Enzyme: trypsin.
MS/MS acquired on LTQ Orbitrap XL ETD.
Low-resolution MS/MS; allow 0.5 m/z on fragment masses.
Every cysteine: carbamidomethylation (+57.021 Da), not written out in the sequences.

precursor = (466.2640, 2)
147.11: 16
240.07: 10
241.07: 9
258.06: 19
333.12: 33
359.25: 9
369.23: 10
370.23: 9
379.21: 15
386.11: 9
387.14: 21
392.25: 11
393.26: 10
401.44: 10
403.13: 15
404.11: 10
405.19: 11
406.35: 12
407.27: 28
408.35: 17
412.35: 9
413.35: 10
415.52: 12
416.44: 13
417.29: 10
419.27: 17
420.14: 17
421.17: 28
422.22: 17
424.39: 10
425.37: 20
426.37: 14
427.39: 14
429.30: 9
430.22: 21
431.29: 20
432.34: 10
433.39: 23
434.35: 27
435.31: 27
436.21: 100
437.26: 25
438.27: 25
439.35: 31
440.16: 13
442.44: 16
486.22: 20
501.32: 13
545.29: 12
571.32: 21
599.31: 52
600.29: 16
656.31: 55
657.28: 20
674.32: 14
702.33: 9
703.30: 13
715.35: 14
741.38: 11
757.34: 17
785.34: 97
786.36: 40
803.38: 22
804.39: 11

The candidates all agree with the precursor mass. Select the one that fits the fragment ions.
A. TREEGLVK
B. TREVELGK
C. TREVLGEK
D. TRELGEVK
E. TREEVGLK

C. The number of matched b and y ions is 10 for A, 9 for B, 12 for C, 9 for D and 9 for E.

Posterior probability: 0.99
Peak annotations: 147.11 y1 | 333.12 y3 | 545.29 y5 | 674.32 y6 | 258.06 b2 | 387.14 b3 | 486.22 b4 | 599.31 b5 | 656.31 b6 | 785.34 b7 | 240.07 b2-H2O | 369.23 b3-H2O | 359.25 a3 | 600.29 b5 isotope | 786.36 b7 isotope